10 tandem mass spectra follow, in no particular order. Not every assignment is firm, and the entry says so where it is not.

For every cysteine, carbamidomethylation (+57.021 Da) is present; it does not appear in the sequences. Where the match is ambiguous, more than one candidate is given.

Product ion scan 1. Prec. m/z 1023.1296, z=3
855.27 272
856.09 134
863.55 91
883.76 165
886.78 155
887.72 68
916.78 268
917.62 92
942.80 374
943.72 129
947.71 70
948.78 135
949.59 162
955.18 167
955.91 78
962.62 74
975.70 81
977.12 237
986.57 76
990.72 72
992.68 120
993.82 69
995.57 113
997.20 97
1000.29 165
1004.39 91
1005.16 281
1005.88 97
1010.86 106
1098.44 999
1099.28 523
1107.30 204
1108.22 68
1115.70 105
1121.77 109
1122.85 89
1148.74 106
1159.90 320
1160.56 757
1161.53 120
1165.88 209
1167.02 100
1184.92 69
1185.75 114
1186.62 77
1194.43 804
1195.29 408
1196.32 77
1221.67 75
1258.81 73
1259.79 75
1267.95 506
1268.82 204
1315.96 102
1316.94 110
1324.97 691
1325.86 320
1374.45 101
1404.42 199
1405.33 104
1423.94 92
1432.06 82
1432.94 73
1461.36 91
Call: GFDVN[Deamidated]FGSEDDIRGAFEEAFKECGEIK
Probability correct: 80%
Runners-up: GFDVNFGSEDDIRGAFEEAFKECGEIK selected as M+1 (prob. 10%)
Fragment annotation, assuming the first: 1194.43 = y21²⁺ | 1324.97 = y23²⁺ | 1267.95 = y22²⁺ | 942.80 = y16²⁺ | 1165.88 = y20²⁺ | 1000.29 = y17²⁺ | 1461.36 = b26²⁺ | 863.55 = y7 | 1004.39 = y26³⁺ | 1432.06 = y25²⁺

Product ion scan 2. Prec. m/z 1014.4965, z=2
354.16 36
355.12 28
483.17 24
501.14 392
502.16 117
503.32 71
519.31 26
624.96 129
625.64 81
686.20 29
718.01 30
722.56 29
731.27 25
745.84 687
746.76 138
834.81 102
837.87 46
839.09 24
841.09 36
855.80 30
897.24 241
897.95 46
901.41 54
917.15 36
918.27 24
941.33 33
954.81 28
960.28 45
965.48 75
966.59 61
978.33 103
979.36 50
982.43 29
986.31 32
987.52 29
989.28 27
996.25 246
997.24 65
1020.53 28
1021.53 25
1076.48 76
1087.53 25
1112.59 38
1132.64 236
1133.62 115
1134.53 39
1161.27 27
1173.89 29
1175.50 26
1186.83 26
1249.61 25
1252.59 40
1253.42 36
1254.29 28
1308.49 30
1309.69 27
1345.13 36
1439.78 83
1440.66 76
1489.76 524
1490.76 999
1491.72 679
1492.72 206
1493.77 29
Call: none found

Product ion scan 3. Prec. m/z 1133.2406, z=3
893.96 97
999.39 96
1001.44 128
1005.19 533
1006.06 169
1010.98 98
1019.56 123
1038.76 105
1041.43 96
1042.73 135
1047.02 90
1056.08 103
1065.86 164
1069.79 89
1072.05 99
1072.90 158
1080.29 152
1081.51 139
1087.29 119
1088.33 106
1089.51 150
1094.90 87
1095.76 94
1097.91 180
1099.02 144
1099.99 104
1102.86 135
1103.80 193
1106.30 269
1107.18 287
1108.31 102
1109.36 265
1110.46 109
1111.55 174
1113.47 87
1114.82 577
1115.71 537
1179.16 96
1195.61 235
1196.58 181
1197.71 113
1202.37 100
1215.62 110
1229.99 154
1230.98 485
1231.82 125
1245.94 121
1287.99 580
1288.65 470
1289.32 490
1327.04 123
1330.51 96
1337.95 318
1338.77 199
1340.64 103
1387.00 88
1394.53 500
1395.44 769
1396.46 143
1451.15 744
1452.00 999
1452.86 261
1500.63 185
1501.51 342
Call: APNLVLN[Deamidated]VDGCIGALFLDLLASSGCFSDKEAK selected as M+2
Probability correct: 20%
Runners-up: APNLVLNVDGCIGALFLDLLASSGCFSDKEAK selected as M+3 (prob. 20%); anything else (prob. 60%)
Fragment annotation, assuming the first: 1451.15 = y27²⁺ | 1287.99 = y24²⁺ | 1394.53 = y26²⁺ | 1215.62 = y11 | 1041.43 = y9

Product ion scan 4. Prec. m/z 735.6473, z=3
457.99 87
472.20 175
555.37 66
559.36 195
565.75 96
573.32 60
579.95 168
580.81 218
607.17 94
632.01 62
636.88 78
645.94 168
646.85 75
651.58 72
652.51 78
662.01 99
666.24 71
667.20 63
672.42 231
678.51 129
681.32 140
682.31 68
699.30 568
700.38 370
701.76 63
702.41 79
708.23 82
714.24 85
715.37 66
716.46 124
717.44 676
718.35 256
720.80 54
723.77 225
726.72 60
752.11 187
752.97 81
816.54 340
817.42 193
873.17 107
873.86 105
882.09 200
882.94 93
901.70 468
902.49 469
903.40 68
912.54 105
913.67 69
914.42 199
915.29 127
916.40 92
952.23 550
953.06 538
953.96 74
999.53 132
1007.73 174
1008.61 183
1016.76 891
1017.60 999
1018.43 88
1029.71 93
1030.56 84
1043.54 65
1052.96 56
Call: TAETGLEAEKMEGGM[Oxidation]EDMMK selected as M+1
Probability correct: 40%
Runners-up: TAETGLEAEKMEGGMEDMM[Oxidation]K selected as M+1 (prob. 30%); TAETGLEAEKMEGGMEDM[Oxidation]MK selected as M+1 (prob. 25%)
Fragment annotation, assuming the first: 1016.76 = y18²⁺ | 952.23 = y17²⁺ | 902.49 = b9 | 901.70 = y16²⁺ | 816.54 = y14²⁺ | 914.42 = y8 | 752.11 = y13²⁺ | 645.94 = b12²⁺ | 915.29 = y8 iso1 | 716.46 = y12²⁺ | 873.17 = y15²⁺ | 1029.71 = b19²⁺ | 702.41 = b7 | 903.40 = b9 iso1 | 555.37 = b6-H2O | 573.32 = b6

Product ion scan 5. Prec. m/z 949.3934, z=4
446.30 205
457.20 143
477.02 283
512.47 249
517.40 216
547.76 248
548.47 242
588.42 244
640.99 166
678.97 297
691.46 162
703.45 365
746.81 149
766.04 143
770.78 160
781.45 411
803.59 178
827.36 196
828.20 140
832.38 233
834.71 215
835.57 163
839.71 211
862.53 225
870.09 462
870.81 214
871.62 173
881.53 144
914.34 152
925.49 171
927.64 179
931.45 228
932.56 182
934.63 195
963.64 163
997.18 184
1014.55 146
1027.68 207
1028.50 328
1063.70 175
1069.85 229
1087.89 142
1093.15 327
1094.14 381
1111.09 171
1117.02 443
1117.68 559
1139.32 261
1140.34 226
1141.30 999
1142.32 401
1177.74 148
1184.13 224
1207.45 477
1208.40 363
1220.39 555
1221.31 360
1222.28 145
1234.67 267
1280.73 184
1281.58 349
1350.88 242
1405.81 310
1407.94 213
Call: QRPAAGSAAAAAAGEEEEAGEEEDDFGDDDDEAAAEAR selected as M+1
Probability correct: 90%
Elemental formula: C150H225N45O71
Bond coverage: 14 of 37
Fragment annotation: 1207.45 = b25²⁺ | 870.09 = b19²⁺ | 1028.50 = y19²⁺ | 477.02 = b11²⁺ | 1234.67 = y12 | 512.47 = b12²⁺ | 588.42 = y6 | 1350.88 = y25²⁺ | 832.38 = y8 | 517.40 = y5 | 834.71 = b18²⁺ | 1027.68 = b22²⁺ | 446.30 = y4 | 934.63 = b11-H2O | 1280.73 = b15 or b26²⁺ | 640.99 = b15²⁺ | 691.46 = y13²⁺ | 881.53 = b10

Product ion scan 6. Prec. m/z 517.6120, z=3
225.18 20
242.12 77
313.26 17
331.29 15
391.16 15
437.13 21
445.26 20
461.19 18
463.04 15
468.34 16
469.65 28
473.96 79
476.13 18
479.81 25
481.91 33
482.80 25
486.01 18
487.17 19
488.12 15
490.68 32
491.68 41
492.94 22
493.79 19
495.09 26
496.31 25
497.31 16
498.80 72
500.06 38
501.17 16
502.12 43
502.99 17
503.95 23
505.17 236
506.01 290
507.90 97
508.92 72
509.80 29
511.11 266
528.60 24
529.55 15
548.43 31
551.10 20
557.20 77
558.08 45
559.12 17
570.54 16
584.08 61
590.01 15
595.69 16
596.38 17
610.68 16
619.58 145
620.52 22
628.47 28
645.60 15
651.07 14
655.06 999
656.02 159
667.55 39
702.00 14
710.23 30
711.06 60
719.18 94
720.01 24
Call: LQAAALHAQAEDRR selected as M+1
Probability correct: 99%
Elemental formula: C64H108N24O21
Bond coverage: 4 of 13
Fragment annotation: 655.06 = y12²⁺ | 619.58 = y11²⁺ | 719.18 = y13²⁺ | 242.12 = b2 | 548.43 = y9²⁺

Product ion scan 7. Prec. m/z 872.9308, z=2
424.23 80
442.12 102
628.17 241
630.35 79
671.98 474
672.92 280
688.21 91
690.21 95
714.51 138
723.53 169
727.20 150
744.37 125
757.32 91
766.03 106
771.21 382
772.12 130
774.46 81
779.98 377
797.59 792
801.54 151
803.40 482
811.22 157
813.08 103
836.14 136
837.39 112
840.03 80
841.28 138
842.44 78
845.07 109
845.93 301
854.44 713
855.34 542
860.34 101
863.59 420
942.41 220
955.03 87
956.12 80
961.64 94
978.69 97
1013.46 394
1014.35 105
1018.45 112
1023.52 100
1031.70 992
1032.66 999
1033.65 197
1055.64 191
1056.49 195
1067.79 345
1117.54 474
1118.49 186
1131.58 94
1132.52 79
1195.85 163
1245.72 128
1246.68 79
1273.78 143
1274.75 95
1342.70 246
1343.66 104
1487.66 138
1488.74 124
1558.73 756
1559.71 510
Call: KSMDDLITNVGAGGGAAPA
Probability correct: 90%
Elemental formula: C72H121N21O27S
Bond coverage: 8 of 18
Cleavage: one end was not made by the enzyme
Fragment annotation: 1558.73 = b17 | 1559.71 = b17 iso1 | 803.40 = b7 | 1117.54 = b10 | 863.59 = precursor-H2O²⁺ | 779.98 = b17²⁺ | 1342.70 = b14-NH3 | 628.17 = y9 | 942.41 = y12 | 1055.64 = y13 | 1118.49 = b10 iso1 | 841.28 = y11 | 1487.66 = b16 | 1245.72 = b12 | 744.37 = b16²⁺ | 1488.74 = b16 iso1 | 1018.45 = b9 | 1343.66 = b14-NH3 iso1 | 690.21 = b6 | 1246.68 = b12 iso1 | 842.44 = y11 iso1

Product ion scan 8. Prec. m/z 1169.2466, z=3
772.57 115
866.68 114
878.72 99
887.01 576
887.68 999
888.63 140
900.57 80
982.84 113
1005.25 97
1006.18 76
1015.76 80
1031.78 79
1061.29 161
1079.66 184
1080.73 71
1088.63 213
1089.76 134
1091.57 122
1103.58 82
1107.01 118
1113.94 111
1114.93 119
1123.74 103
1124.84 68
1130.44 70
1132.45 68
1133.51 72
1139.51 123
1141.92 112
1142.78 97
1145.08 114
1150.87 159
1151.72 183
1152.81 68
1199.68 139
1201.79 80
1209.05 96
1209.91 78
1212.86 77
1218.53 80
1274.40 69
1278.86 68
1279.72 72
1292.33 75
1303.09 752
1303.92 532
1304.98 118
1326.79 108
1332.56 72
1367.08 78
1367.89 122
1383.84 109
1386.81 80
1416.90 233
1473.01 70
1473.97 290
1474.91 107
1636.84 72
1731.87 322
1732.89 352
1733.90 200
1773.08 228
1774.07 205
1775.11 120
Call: MTPDLHFEFCPVSGLPPLTYLGMQGVNDLVR selected as M+2
Probability correct: 90%
Elemental formula: C158H243N39O45S3
Bond coverage: 10 of 30
Fragment annotation: 1303.09 = b23²⁺ | 887.01 = y16²⁺ | 1732.89 = b15 iso1 | 1731.87 = b15 | 1473.97 = y26²⁺ | 1773.08 = y16 | 1088.63 = y10 | 1774.07 = y16 iso1 | 1199.68 = b21-H2O²⁺ | 1089.76 = y10 iso1 | 1091.57 = y29³⁺ | 772.57 = y7 | 866.68 = b15²⁺ | 1113.94 = y21²⁺ | 1209.05 = b21²⁺ | 1201.79 = y11 | 1015.76 = y19²⁺ | 900.57 = y8 | 1031.78 = y9 | 1367.08 = b24²⁺

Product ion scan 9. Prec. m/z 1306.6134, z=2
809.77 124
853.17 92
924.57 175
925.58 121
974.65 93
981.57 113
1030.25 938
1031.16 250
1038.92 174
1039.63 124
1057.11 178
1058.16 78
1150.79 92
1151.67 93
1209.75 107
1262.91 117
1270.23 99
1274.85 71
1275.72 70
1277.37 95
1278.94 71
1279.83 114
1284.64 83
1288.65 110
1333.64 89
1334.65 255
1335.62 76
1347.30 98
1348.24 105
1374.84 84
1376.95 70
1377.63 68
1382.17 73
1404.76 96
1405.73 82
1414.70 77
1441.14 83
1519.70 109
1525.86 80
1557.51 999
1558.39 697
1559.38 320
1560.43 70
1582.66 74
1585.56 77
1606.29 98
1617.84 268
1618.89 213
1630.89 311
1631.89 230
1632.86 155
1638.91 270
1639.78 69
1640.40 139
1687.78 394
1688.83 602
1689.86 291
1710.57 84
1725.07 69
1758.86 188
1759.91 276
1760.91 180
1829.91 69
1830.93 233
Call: VQQLLAEAAGPEAGEQEEGAEAGSNR selected as M+1
Probability correct: 40%
Runners-up: VQQLLAEAAGPEAGEQEEGAEAGSN[Deamidated]R (prob. 25%); VQQLLAEAAGPEAGEQ[Deamidated]EEGAEAGSNR (prob. 5%); anything else (prob. 30%)
Fragment annotation, assuming the first: 1687.78 = y17 | 1630.89 = y16 | 1631.89 = y16 iso1 | 1758.86 = y18 | 924.57 = b9 | 925.58 = b9 iso1 | 981.57 = b10 | 1404.76 = y14 | 1333.64 = y13 | 1405.73 = y14 iso1 | 1278.94 = b13 | 1829.91 = y19

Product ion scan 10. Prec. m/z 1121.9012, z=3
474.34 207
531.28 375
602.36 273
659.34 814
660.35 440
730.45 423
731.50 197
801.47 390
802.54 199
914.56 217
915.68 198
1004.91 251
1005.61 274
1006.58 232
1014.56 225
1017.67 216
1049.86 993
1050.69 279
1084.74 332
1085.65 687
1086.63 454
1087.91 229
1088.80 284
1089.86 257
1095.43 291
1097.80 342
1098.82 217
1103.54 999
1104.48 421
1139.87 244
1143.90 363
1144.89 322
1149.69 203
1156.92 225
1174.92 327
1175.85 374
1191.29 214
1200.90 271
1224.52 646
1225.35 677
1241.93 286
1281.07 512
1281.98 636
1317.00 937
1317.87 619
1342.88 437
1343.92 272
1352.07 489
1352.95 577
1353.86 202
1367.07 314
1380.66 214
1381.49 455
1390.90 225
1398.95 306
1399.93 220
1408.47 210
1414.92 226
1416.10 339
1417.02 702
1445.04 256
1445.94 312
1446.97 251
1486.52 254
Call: VSGGLDYVATWNSAQ[Deamidated]LLSDDLAAVLAAGAGGGAGGR selected as M+2
Probability correct: 55%
Runners-up: VSGGLDYVATWNSAQLLSDDLAAVLAAGAGGGAGGR selected as M+3 (prob. 20%); VSGGLDYVATWN[Deamidated]SAQLLSDDLAAVLAAGAGGGAGGR selected as M+2 (prob. 15%)
Fragment annotation, assuming the first: 1049.86 = y24²⁺ | 1317.00 = b26²⁺ | 659.34 = y9 | 1224.52 = b24²⁺ | 1281.07 = b25²⁺ | 1352.07 = b27²⁺ | 660.35 = y9 iso1 | 730.45 = y10 | 801.47 = y11 | 531.28 = y7 | 1416.10 = b29²⁺ | 1084.74 = y14 | 1174.92 = b23²⁺ | 602.36 = y8 | 1445.04 = b30²⁺ | 1139.87 = b22²⁺ | 914.56 = y12 | 1191.29 = y26-H2O²⁺ | 1380.66 = b28²⁺ | 1408.47 = y30-H2O²⁺ | 474.34 = y6 | 1149.69 = b11 | 802.54 = y11 iso1 | 731.50 = y10 iso1

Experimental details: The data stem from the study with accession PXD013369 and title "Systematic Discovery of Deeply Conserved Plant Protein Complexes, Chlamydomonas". The sample originates from Chlamydomonas reinhardtii. The enzyme used for digestion was trypsin. MS2 resolution: low (0.5 m/z tolerance).